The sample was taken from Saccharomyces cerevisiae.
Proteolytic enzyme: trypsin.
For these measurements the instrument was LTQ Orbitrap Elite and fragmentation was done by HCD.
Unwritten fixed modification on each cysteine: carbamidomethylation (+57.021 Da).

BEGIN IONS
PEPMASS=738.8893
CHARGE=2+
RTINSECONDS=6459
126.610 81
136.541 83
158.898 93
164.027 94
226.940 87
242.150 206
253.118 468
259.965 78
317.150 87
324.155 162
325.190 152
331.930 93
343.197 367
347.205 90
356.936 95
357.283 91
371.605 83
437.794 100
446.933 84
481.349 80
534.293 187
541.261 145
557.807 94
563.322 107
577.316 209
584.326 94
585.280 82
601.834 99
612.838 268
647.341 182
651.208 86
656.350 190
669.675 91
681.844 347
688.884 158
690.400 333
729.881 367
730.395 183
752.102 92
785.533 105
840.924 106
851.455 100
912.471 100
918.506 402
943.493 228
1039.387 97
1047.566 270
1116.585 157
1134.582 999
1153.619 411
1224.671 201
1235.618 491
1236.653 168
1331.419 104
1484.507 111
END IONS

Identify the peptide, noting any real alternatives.
* AGLTSEK(succ)RPIASF, probability 90%

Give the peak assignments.
242.15 [b3], 253.12 [y2], 324.16 [y3], 325.19 [b4-H2O], 343.20 [b4], 534.29 [y5], 541.26 [b6-H2O], 577.32 [b10++], 612.84 [b11++], 647.34 [b12-H2O++], 656.35 [b12++], 690.40 [y6], 729.88 [p-H2O++], 918.51 [y7], 943.49 [b8], 1047.57 [y8], 1116.59 [y9-H2O], 1134.58 [y9], 1153.62 [b10], 1224.67 [b11], 1235.62 [y10]